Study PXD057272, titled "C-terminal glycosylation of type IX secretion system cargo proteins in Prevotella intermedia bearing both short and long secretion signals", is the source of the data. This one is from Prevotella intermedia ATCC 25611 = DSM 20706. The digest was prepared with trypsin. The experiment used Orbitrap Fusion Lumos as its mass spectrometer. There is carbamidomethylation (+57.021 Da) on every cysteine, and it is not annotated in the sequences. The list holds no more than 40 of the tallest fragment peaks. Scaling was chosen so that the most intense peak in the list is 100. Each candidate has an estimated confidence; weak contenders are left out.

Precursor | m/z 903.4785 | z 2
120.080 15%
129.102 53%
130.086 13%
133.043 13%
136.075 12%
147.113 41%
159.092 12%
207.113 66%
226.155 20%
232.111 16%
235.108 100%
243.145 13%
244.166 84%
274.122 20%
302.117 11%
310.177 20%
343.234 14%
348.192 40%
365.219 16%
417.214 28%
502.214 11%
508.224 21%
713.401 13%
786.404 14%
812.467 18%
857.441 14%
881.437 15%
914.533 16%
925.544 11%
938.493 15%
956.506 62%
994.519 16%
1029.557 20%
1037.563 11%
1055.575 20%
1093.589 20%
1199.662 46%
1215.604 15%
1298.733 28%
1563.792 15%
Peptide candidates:
- SFLCVGLDTDLNKVPK | almost certain, 99%
Modifications: only the fixed ones; Elemental formula: C80H132N20O25S; Share of listed intensity explained: 62%; Bond coverage: 9 of 15; Protein's organism: Prevotella intermedia; Measured neutral mass: 1804.942 Da; Order not shown by the fragments: S1-F2, G6-L7, T9-K13
Fragment ions:
Imm-F: 120.080
y1-H2O+: 129.102
y1-NH3+: 130.086
Imm-C(cam): 133.043
y1+: 147.113
a2+: 207.113
y2-H2O+: 226.155
b2+: 235.108
internal NK: 243.145
y2+: 244.166
internal LC: 274.122
y3+: 343.234
b3+: 348.192
b4+: 508.224
y8+: 914.533
y9+: 1029.557
y11+: 1199.662
y12+: 1298.733
Probable co-eluting peptide: KLGEWVVINTNELYK (2+, m/z 903.49): y2+ 310.177, b6+ 713.401, b7+ 812.467, y7+ 881.437, y8+ 994.519, y9+ 1093.589